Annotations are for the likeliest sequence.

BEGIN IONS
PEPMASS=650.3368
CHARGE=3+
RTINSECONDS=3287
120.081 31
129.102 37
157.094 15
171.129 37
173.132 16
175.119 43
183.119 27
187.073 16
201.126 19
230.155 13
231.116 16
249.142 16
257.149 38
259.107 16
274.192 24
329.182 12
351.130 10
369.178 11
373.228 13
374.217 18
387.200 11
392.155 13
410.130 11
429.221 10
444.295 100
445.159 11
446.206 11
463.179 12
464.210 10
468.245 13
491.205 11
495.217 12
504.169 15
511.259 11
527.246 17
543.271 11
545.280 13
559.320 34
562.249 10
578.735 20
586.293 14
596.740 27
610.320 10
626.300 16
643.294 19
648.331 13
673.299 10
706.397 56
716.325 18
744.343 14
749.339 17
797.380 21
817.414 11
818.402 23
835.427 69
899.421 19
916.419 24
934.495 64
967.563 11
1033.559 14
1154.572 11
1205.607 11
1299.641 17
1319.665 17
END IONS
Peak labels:
175.119,y1 +R
274.192,y2 +V
444.295,y4 +AV
559.320,y5 +D
706.397,y6 +F
835.427,y7 +E
934.495,y8 +V
1033.559,y9 +V
1205.607,y11 +GD
1319.665,y12 +N
201.126,b2 +VT
817.414,y7-18
818.402,y7-17
899.421,b9-17
744.343,b14-18^2
173.132,a2
187.073,internal DA
463.179,internal EFDA
120.081,F immonium
First choice: VTATKENGDVVEFDAVVR
Assignment confidence: 0.99
Modifications: none | Formula: C84H137N23O30 | Calculated monoisotopic mass: 1947.9902 Da | Error: -0.8 ppm | Explained intensity: 45% | Bond coverage: 11 of 17 | Organism: Corynebacterium glutamicum

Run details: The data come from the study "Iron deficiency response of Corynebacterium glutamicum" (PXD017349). organism=Corynebacterium glutamicum ATCC 13032. Cells disrupted by bead beating; soluble proteins digested in solution with trypsin; ultrafiltered through a 10 kDa filter; nanoLC-MS/MS shotgun (DDA) and SWATH-MS on a TripleTOF 6600. Conditions of this sample: strain: ATCC 13032; genotype: wild type; material: cells; medium: glucose minimal medium; time: late exponential phase; treatment: regular iron; dose: 36 µM iron. Digestion enzyme: trypsin. The data come from TripleTOF 6600.